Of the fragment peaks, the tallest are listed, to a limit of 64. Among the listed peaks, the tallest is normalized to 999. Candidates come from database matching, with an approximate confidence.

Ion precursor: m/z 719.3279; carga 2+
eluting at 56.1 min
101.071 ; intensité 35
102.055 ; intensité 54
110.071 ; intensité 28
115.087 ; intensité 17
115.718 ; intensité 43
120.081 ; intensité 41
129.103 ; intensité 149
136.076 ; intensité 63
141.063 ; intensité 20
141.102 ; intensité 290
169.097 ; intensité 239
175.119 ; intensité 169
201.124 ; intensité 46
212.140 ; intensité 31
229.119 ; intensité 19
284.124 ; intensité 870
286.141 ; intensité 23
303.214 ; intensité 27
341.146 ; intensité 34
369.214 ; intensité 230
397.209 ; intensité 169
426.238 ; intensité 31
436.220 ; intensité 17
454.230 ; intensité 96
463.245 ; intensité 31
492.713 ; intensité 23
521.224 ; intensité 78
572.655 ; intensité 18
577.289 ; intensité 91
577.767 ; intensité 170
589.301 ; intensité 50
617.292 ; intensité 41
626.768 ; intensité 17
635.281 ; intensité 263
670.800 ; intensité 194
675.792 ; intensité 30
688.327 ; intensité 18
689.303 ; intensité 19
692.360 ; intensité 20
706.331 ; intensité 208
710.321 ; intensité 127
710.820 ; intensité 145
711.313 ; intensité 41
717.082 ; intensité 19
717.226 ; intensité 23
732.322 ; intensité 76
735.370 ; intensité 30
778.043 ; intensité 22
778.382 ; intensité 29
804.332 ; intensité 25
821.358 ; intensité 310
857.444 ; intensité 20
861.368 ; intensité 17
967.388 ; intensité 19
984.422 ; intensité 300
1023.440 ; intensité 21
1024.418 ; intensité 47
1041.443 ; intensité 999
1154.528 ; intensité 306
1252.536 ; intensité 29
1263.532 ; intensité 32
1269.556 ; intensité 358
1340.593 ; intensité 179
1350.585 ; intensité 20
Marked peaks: 175.119 [y1]; 303.214 [y2]; 463.245 [y3]; 577.289 [y4]; 706.331 [y5]; 821.358 [y6]; 984.422 [y7]; 492.713 [y7++]; 1041.443 [y8]; 521.224 [y8++]; 1154.528 [y9]; 577.767 [y9++]; 1269.556 [y10]; 635.281 [y10++]; 1340.593 [y11]; 670.800 [y11++]; 169.097 [b2]; 284.124 [b3]; 397.209 [b4]; 454.230 [b5]; 617.292 [b6]; 732.322 [b7]; 861.368 [b8]; 1263.532 [b11]; 688.327 [y5-H2O]; 689.303 [y5-NH3]; 804.332 [y6-NH3]; 967.388 [y7-NH3]; 1023.440 [y8-H2O]; 1024.418 [y8-NH3]; 1252.536 [y10-NH3]; 626.768 [y10-NH3++]; 436.220 [b5-H2O]; 141.102 [a2]; 369.214 [a4]; 426.238 [a5]; 589.301 [a6]; 710.321 [p-H2O++]; 710.820 [p-NH3++]; 201.124 [internal DL-CO]; 229.119 [internal DL]; 286.141 [internal DLG]; 102.055 [immonium E]; 136.076 [immonium Y]
Proposed peptide: PADLGYDENC(+57.02)KR
Confidence: firm
Alternatives: nothing close
Modified residues: carbamidomethylation on C10 | Elemental formula: C59H92N18O22S | Theoretical neutral mass: 1436.6354 Da | Bonds covered: 11 of 11 | Specificity: one end was not made by the enzyme

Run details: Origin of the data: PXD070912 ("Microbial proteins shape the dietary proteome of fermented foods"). Recorded for this sample: material: tempeh; extract: SDS lysate, S-Trap tryptic peptides. Digestion was done with trypsin. Which instrument and fragmentation? Orbitrap Exploris 480 and HCD.